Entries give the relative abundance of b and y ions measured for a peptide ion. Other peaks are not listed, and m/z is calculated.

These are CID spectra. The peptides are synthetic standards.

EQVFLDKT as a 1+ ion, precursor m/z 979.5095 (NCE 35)
357.177; 43 b3
363.187; 16 y3
476.271; 55 y4
504.245; 75 b4
617.329; 86 b5
623.340; 100 y5
722.408; 59 y6
732.356; 93 b6
850.467; 30 y7
860.451; 54 b7

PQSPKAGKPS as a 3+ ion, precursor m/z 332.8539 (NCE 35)
203.103; 33 y2
226.119; 37 b2
230.132; 35 y5++
269.653; 40 b5++
294.179; 20 y6++
305.171; 33 b6++
313.151; 30 b3
342.706; 12 y7++
386.222; 67 y8++
388.219; 52 y4
397.730; 27 b8++
410.203; 18 b4
446.256; 3 b9++
450.251; 70 y9++
459.256; 100 y5
538.298; 15 b5
587.351; 3 y6
684.404; 2 y7

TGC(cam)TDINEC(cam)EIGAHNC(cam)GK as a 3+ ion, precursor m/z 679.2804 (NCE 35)
319.107; 8 b3
343.656; 2 y6++
372.166; 3 y7++
420.155; 2 b4
428.708; 3 y8++
478.208; 5 y4
535.182; 8 b5
573.245; 5 y10++
615.267; 10 y5
637.766; 7 y11++
648.266; 14 b6
686.304; 3 y6
694.788; 28 y12++
743.325; 13 y7
751.330; 29 y13++
762.309; 1 b7
779.817; 1 b14++
808.843; 45 y14++
856.409; 3 y8
859.367; 100 y15++
891.351; 2 b8
916.853; 1 b16++
939.382; 29 y16++
945.364; 1 b17++
967.893; 8 y17++
985.452; 2 y9
1145.483; 1 y10
1180.425; 1 b10

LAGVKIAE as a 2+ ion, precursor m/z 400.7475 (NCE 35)
148.060; 5 y1
185.128; 37 b2
219.098; 3 y2
242.150; 3 b3
327.221; 1 b7++
341.218; 6 b4
344.205; 1 y7++
460.277; 10 y4
469.313; 2 b5
559.345; 3 y5
582.397; 3 b6
616.366; 100 y6
653.434; 12 b7
687.404; 13 y7

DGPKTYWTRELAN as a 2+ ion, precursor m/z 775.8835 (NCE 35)
398.203; 2 b4
446.225; 1 y4
499.251; 4 b5
553.275; 2 b9++
602.326; 7 y5
617.796; 10 b10++
641.333; 9 y10++
662.314; 9 b6
674.338; 17 b11++
689.859; 9 y11++
703.373; 10 y6
709.857; 100 b12++
718.370; 61 y12++
848.394; 3 b7
889.453; 14 y7
949.441; 2 b8
1052.516; 17 y8
1105.542; 2 b9
1153.564; 17 y9

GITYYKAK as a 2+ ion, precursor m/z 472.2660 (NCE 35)
147.113; 6 y1
171.113; 11 b2
218.150; 4 y2
272.160; 11 b3
346.245; 5 y3
387.213; 100 y6++
399.213; 3 b7++
435.224; 3 b4
443.755; 7 y7++
509.308; 26 y4
598.287; 4 b5
672.372; 34 y5
726.382; 1 b6
773.419; 76 y6
797.419; 10 b7

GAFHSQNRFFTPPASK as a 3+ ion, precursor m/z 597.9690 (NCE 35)
234.145; 4 y2
305.182; 2 y3
371.667; 3 b7++
402.235; 3 y4
413.193; 12 b4
449.718; 11 b8++
499.287; 16 y5
500.225; 29 b5
523.252; 10 b9++
525.790; 1 y9++
582.812; 24 y10++
628.284; 3 b6
647.310; 19 b11++
690.357; 100 y12++
695.836; 3 b12++
744.363; 4 b13++
747.404; 5 y7
758.886; 56 y13++
779.881; 15 b14++
823.397; 19 b15++
832.421; 24 y14++
894.472; 6 y8
1192.565; 1 b10
1293.612; 4 b11

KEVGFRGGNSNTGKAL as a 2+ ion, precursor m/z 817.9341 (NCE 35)
331.234; 2 y3
357.213; 2 b3
388.255; 3 y4
489.303; 2 y5
561.303; 1 b5
573.786; 1 b11++
603.346; 2 y6
624.310; 9 b12++
639.831; 2 y13++
652.821; 10 b13++
689.365; 22 y14++
690.378; 5 y7
717.404; 100 b6
752.387; 72 b15++
753.887; 19 y15++
774.426; 2 b7
831.447; 2 b8
918.464; 4 y10
945.490; 5 b9
1032.522; 2 b10
1074.565; 3 y11
1146.565; 8 b11
1221.633; 1 y12
1247.613; 4 b12
1278.655; 5 y13
1304.634; 8 b13
1377.723; 3 y14

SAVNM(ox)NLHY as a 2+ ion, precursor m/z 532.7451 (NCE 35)
159.076; 4 b2
182.081; 3 y1
258.145; 10 b3
319.140; 15 y2
347.155; 1 y5++
372.188; 3 b4
404.176; 10 y6++
432.224; 4 y3
442.208; 14 b8++
453.711; 100 y7++
489.229; 7 y8++
519.223; 5 b5
546.267; 11 y4
693.302; 13 y5
746.350; 4 b7
807.345; 57 y6
883.409; 3 b8
906.414; 14 y7

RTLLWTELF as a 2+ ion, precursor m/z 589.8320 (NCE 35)
166.086; 2 y1
242.666; 1 b4++
279.170; 19 y2
371.240; 3 b3
386.229; 2 b6++
408.213; 5 y3
450.751; 20 b7++
484.324; 20 b4
507.293; 100 b8++
509.261; 32 y4
670.404; 41 b5
695.340; 12 y5
771.451; 14 b6
808.424; 3 y6
900.494; 56 b7
1013.578; 49 b8

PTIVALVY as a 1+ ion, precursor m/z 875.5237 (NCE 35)
312.192; 3 b3
411.260; 9 b4
482.297; 14 b5
564.339; 1 y5
595.381; 78 b6
694.450; 100 b7

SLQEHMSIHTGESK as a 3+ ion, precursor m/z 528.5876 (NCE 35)
201.123; 18 b2
234.145; 28 y2
329.182; 9 b3
363.666; 3 b6++
386.203; 3 y7++
407.182; 3 b7++
420.209; 8 y4
429.719; 6 y8++
458.225; 4 b4
495.240; 11 y9++
521.257; 16 y5
563.769; 19 y10++
582.777; 10 b10++
595.283; 4 b5
611.288; 3 b11++
628.290; 25 y11++
658.315; 9 y6
675.809; 100 b12++
692.320; 49 y12++
719.325; 14 b13++
726.324; 6 b6
748.862; 1 y13++
771.400; 1 y7
813.356; 5 b7
858.432; 3 y8
926.440; 5 b8
989.472; 1 y9

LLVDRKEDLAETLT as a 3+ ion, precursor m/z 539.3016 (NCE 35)
227.175; 3 b2
427.758; 2 b7++
441.271; 2 b4
485.272; 4 b8++
577.332; 2 b10++
641.854; 9 b11++
692.378; 28 b12++
695.365; 6 y12++
748.920; 100 b13++

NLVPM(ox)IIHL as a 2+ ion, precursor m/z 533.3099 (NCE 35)
228.134; 15 b2
269.161; 1 y2
327.203; 53 b3
370.212; 2 y6++
419.746; 6 y7++
467.763; 11 b8++
739.417; 100 y6
797.459; 1 b7
838.486; 21 y7
934.518; 1 b8